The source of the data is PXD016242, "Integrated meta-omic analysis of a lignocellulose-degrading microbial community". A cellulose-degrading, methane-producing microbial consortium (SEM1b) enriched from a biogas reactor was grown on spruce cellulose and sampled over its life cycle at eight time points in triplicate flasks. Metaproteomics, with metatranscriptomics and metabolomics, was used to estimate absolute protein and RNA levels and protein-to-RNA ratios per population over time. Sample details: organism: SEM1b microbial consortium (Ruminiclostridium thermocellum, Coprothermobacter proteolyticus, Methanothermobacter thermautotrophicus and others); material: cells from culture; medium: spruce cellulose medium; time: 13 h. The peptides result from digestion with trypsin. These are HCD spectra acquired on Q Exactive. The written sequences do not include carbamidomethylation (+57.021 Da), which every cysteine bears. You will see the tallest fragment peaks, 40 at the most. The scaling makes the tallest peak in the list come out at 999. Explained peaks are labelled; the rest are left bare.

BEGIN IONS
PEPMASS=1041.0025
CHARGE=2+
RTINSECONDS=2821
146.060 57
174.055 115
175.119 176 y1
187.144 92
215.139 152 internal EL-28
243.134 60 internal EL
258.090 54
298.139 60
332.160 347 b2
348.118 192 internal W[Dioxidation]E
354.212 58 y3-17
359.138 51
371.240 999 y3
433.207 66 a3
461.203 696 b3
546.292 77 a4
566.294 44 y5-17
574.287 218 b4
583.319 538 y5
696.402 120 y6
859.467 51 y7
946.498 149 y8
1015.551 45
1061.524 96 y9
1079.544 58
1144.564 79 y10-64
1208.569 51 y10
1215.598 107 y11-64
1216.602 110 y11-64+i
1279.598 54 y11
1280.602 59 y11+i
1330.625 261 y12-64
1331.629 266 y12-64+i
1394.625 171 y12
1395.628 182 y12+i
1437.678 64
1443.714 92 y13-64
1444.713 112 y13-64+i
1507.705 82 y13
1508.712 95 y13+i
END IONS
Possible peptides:
* IW[Dioxidation]ELIDAM[Oxidation]DSYIPDPVR	fairly high, 90%
Modified residues: dioxidation on W2 and oxidation on M8
Chemical formula: C93H141N21O31S
Precursor mass error: +3.9 ppm
Share of listed intensity explained: 91%
Bonds covered: 13 of 16
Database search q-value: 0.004
Protein: Elongation factor Tu (tuf, B5Y989)
Residues: 199-215
Species: Coprothermobacter proteolyticus
Precursor neutral mass: 2079.990 Da